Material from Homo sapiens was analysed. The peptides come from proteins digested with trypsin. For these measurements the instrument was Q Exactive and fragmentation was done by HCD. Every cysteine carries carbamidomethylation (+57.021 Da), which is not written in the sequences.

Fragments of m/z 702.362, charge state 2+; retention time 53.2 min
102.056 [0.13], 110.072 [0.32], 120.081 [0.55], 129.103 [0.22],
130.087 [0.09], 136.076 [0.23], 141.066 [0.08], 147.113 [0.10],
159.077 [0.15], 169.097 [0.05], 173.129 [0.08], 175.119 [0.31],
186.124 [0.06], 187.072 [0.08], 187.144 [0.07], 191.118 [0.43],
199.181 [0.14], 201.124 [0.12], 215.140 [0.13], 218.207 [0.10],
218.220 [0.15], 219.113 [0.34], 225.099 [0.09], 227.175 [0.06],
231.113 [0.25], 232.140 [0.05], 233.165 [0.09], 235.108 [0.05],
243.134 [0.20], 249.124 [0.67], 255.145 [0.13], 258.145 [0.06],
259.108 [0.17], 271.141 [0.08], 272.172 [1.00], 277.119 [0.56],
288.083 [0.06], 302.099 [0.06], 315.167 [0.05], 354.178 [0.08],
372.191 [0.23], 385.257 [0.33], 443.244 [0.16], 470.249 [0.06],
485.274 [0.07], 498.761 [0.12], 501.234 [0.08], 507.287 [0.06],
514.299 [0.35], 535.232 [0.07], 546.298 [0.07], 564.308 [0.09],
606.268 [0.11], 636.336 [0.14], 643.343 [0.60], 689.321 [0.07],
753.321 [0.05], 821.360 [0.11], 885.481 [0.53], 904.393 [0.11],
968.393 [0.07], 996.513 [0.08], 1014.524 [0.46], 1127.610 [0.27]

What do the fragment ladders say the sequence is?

The precursor at m/z 702.362 with charge 2+ has a neutral mass of 1402.709 Da.

y-ion ladder, read starting at the C-terminus, from H2O plus a proton (19.018):
y1 175.119: +156.101 = R
y2 272.172: +97.053 = P
y3 385.257: +113.085 = L/I
y4 514.299: +129.042 = E
y5 643.343: +129.044 = E
y? 885.481: +242.138 = a mass that would fit E + L/I, or K + N
y? 1014.524: +129.043 = E
y? 1127.610: +113.086 = L/I
Remainder from the last y ion to MH+: 276.11 = a mass that would fit E + F

Sequence with mass gaps: [276.11]LE[242.138]EELPR. L is written for L/I.

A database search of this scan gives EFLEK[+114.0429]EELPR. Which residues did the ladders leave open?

276.11 Da is EF, whose residues add up to 276.111.
242.138 Da is K[+114.0429], whose residues add up to 242.138.
The whole peptide comes to 1402.709 Da, against 1402.709 measured.

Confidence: 99%
Fragment annotation:
ion	m/z
a1	102.06
imm(F)	120.08
y1	175.12
internal LE-CO	215.14
internal LE	243.13
a2	249.12
y2-NH3	255.15
b2-H2O	259.11
y2	272.17
b2	277.12
b3-H2O	372.19
y3	385.26
y6++	443.24
internal LEK[+114.0429]	485.27
y7-H2O++	498.76
b4-H2O	501.23
y4	514.30
y8++	564.31
y5	643.34
y6	885.48
y7-H2O	996.51
y7	1014.52
y8	1127.61